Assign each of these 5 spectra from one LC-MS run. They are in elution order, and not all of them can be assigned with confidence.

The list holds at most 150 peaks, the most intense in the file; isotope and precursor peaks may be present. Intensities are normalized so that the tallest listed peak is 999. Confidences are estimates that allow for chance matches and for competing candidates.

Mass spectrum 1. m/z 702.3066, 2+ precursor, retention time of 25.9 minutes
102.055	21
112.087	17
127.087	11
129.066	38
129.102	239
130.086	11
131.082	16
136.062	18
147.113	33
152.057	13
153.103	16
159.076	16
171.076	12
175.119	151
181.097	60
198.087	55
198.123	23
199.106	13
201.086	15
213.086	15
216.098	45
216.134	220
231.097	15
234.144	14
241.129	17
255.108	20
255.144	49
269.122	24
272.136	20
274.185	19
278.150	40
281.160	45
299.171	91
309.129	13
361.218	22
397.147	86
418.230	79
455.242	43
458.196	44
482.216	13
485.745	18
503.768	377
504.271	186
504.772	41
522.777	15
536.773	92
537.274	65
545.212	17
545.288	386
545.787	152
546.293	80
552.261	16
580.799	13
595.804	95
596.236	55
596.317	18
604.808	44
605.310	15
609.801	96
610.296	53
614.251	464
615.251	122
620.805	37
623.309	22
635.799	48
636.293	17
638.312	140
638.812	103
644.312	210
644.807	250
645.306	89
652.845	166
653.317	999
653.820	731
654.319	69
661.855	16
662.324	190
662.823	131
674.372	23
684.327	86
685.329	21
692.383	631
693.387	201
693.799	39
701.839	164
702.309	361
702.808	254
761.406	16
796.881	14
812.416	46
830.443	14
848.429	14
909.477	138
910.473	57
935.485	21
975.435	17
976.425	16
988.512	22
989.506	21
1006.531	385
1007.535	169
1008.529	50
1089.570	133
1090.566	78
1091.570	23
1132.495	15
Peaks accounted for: 175.119 is y1 +R, 274.185 is y2 +V, 361.218 is y3 +S, 692.383 is y6 +PPH, 1132.495 is y10, 272.136 is b2 +DR, 458.196 is b4 +GE, 674.372 is y6-H2O, 761.406 is y7-H3PO4, 848.429 is y8-H3PO4, 595.804 is y11-H3PO4²⁺, 635.799 is y11-H2O²⁺, 255.108 is b2-NH3, 614.251 is b6-H3PO4, 653.317 is prec-H3PO4²⁺, 693.799 is prec-NH3²⁺, 702.309 is prec²⁺, 102.055 is imm E, 112.087 is imm R-NH3, 615.251 is b6-H3PO4+i, 653.820 is prec-H3PO4²⁺+i, 654.319 is prec-H3PO4²⁺+2i, 693.387 is y6+i, 702.808 is prec²⁺+i
Top hit: DRGESS[Phospho]PPHSVR
Estimated confidence: 95%

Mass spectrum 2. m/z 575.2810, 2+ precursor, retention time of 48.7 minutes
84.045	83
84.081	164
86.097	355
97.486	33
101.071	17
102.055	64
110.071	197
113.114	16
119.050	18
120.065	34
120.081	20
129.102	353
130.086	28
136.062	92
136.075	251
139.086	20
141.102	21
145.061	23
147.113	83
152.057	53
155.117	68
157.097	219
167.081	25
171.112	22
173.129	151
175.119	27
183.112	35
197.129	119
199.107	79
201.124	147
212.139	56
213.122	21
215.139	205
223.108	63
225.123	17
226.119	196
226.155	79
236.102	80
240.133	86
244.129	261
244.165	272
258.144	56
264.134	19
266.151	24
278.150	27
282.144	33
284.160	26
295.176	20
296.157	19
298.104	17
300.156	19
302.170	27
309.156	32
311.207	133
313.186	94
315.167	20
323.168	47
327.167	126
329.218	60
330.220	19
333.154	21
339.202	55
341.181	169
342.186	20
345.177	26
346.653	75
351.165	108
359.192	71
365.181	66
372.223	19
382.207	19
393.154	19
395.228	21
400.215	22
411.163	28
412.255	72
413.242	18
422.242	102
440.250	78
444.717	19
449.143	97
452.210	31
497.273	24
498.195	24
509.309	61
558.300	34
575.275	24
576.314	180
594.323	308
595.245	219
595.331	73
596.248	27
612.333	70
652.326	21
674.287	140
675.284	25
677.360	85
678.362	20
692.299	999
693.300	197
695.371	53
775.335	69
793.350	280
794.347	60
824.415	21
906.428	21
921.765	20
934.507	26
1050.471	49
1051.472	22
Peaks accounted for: 147.113 is y1 +K, 244.165 is y2 +P, 411.163 is y3 +S[Phospho], 498.195 is y4 +S, 595.245 is y5 +P, 692.299 is y6 +P, 346.653 is y6²⁺, 793.350 is y7 +T, 906.428 is y8 +L, 157.097 is b2 +VG, 244.129 is b3 +S, 130.086 is y1-NH3, 226.155 is y2-H2O, 313.186 is y3-H3PO4, 393.154 is y3-H2O, 400.215 is y4-H3PO4, 497.273 is y5-H3PO4, 594.323 is y6-H3PO4, 674.287 is y6-H2O, 695.371 is y7-H3PO4, 775.335 is y7-H2O, 444.717 is y8-H2O²⁺, 139.086 is b2-H2O, 226.119 is b3-H2O, 339.202 is b4-H2O, 440.250 is b5-H2O, 129.102 is a2, 145.061 is int(GS), 171.112 is int(TP-CO), 173.129 is int(SL-CO), 183.112 is int(SL-H2O), 197.129 is int(LT-H2O), 199.107 is int(TP), 201.124 is int(SL), 215.139 is int(LT), 240.133 is int(GSL-H2O), 258.144 is int(GSL), 264.134 is int(PPS-H2O), 278.150 is int(TPP-H2O), 282.144 is int(PPS), 284.160 is int(SLT-H2O), 296.157 is int(TPP), 302.170 is int(SLT), 359.192 is int(GSLT), 449.143 is int(PPSS[Phospho]), 84.081 is imm K-NH3, 86.097 is imm L/I, 595.331 is y6-H3PO4+i, 596.248 is y5+i, 693.300 is y6+i, 794.347 is y7+i
Top hit: VGSLTPPSS[Phospho]PK
Estimated confidence: 99%

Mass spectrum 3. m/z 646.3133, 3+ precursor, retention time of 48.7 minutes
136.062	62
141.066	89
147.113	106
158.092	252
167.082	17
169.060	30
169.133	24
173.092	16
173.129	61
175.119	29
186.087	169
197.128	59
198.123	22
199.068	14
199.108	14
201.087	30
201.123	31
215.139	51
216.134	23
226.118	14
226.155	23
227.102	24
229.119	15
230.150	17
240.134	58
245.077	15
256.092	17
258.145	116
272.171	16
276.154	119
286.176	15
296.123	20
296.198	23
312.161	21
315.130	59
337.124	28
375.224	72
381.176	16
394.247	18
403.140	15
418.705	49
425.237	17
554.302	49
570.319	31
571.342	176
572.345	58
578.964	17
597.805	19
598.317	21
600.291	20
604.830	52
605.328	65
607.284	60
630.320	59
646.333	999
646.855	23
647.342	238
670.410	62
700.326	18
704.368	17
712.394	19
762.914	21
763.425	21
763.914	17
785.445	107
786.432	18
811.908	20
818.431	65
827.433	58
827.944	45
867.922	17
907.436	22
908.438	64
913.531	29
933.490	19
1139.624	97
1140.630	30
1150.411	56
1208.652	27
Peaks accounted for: 147.113 is y1 +K, 276.154 is y2 +E, 375.224 is y3 +V, 571.342 is y5 +PV, 286.176 is y5²⁺, 670.410 is y6 +V, 785.445 is y7 +D, 913.531 is y8 +K, 1139.624 is y10 +PE, 570.319 is y10²⁺, 811.908 is y14²⁺, 186.087 is b2 +NA, 315.130 is b3 +E, 258.145 is y2-H2O, 1208.652 is y11-H3PO4, 604.830 is y11-H3PO4²⁺, 712.394 is y13-H3PO4²⁺, 762.914 is y14-H3PO4²⁺, 827.433 is y15-H3PO4²⁺, 867.922 is y15-NH3²⁺, 169.060 is b2-NH3, 700.326 is b7-H3PO4, 158.092 is a2, 169.133 is int(VP-CO), 173.092 is int(AE-CO), 197.128 is int(VP), 198.123 is int(SK-H2O), 199.108 is int(PE-CO), 201.087 is int(AE), 201.123 is int(VE-CO), 216.134 is int(SK), 227.102 is int(PE), 229.119 is int(VE), 296.198 is int(VPV), 425.237 is int(PVVE), 572.345 is y5+i, 605.328 is y11-H3PO4²⁺+i, 1140.630 is y10+i
Top hit: NAETSKS[Phospho]PEKDVPVVEK
Estimated confidence: 98%

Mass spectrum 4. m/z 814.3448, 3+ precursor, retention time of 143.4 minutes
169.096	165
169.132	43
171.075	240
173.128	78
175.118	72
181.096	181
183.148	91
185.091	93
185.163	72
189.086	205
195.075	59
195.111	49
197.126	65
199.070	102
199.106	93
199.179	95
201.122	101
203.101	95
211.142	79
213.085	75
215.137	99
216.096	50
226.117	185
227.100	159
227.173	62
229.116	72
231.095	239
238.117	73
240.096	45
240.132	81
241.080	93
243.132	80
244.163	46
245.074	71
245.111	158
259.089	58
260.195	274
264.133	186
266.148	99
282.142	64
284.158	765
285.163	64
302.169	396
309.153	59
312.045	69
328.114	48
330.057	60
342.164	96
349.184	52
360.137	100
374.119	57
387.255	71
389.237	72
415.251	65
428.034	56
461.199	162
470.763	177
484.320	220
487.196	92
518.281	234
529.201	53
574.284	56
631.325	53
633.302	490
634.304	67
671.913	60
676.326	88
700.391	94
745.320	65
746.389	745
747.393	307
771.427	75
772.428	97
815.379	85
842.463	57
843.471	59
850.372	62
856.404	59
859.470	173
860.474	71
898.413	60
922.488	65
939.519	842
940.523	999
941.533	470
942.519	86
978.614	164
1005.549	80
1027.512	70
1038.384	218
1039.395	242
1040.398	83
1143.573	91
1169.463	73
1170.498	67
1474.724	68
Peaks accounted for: 260.195 is y2 +LK, 389.237 is y3 +E, 518.281 is y4 +E, 633.302 is y5 +D, 746.389 is y6 +L, 859.470 is y7 +I, 189.086 is b2 +TS, 302.169 is b3 +L, 415.251 is b4 +I, 171.075 is b2-H2O, 284.158 is b3-H2O, 387.255 is a4, 360.137 is int(TEE), 374.119 is int(EED), 487.196 is int(LDEE), 285.163 is b3-H2O+i, 634.304 is y5+i, 747.393 is y6+i, 860.474 is y7+i
Top hit: TSLITEEEDS[Phospho]TS[Phospho]EILDEELK
Estimated confidence: 35%
Not ruled out: TSLITEEEDS[Phospho]T[Phospho]SEILDEELK (30%); TSLITEEEDST[Phospho]S[Phospho]EILDEELK (20%)
Localization is not certain.

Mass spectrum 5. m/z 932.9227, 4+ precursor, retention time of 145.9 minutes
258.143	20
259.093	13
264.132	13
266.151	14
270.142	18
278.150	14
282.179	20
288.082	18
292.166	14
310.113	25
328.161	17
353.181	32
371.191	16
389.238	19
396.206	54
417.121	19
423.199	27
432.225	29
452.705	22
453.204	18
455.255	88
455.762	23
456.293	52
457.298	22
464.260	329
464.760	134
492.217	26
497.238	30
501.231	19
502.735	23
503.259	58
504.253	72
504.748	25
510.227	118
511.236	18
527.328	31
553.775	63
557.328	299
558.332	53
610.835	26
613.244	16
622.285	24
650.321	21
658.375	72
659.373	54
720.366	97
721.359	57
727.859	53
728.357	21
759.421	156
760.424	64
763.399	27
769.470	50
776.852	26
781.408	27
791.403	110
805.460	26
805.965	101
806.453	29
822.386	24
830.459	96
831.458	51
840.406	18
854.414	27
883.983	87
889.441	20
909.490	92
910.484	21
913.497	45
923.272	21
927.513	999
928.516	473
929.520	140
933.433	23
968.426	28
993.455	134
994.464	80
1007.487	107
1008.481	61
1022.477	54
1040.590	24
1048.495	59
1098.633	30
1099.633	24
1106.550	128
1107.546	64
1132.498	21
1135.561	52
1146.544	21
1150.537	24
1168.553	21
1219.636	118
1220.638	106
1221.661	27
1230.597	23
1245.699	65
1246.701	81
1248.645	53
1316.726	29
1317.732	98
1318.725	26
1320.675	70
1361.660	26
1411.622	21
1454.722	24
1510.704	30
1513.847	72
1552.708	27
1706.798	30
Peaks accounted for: 622.285 is y6, 721.359 is y7 +V, 822.386 is y8 +T, 1048.495 is y10 +PE, 258.143 is b3 +GIS, 968.426 is b9, 1168.553 is b11 +SL, 1411.622 is b13 +QD, 1510.704 is b14 +V, 1230.597 is y12-H3PO4, 1361.660 is y13-H3PO4, 1706.798 is y16-H3PO4, 889.441 is y17-H3PO4²⁺, 1150.537 is b11-H2O
Top hit: GISEDSHLESLQDVGQSAAPTFMIS[Phospho]PETVTGMGEK
Estimated confidence: 85%
Not ruled out: something unlisted (15%)

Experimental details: Species in the dataset: Macaca mulatta and Rattus norvegicus. The sample: material: dorsolateral prefrontal cortex; time: 7 years of age; age group: young; extract: heat-stable fraction, TiO2 phosphopeptide enrichment. Proteolysis: trypsin. The spectra were recorded on Q Exactive.